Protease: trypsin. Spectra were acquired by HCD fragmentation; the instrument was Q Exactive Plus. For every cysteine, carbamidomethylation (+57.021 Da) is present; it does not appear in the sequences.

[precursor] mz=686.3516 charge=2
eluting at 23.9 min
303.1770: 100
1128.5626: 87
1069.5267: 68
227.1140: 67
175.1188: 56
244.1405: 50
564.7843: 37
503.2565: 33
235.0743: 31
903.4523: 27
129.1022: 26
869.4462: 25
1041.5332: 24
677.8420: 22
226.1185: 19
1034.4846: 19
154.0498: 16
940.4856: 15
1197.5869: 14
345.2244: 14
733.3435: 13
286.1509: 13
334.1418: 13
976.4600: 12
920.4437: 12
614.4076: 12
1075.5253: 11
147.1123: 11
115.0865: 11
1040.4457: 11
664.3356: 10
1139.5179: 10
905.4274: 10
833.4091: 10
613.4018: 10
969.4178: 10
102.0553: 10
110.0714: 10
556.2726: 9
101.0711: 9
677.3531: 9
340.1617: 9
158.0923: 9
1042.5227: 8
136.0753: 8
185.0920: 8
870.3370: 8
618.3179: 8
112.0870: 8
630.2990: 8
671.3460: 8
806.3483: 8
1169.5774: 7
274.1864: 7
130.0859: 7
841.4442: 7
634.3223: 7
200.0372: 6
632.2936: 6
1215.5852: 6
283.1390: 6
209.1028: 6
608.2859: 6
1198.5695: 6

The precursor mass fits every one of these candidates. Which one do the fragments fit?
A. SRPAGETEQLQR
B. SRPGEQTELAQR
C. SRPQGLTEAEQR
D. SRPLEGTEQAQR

Candidate C: SRPQGLTEAEQR.

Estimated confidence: 0.99
What each peak is:
immonium Q	101.0711
immonium E	102.0553
immonium R-NH3	112.0870
y1-NH3	158.0923
y1	175.1188
internal-PQ	226.1185
b2-NH3	227.1140
b2	244.1405
internal-PQG	283.1390
y2-NH3	286.1509
y2	303.1770
y4	503.2565
y10-NH3^2	556.2726
y10^2	564.7843
y5	632.2936
y11-NH3^2	634.3223
prec-NH3^2	677.8420
y6	733.3435
b8	869.4462
y8	903.4523
b9	940.4856
a10	1041.5332
b10	1069.5267
y10	1128.5626
b11	1197.5869
Likely interfering peptide: SM(+15.99)VAVM(+15.99)DSDTTGK (2+, m/z 687.30): y1 147.1123, b2 235.0743, b3 334.1418, y6 608.2859, y9 969.4178, y11 1139.5179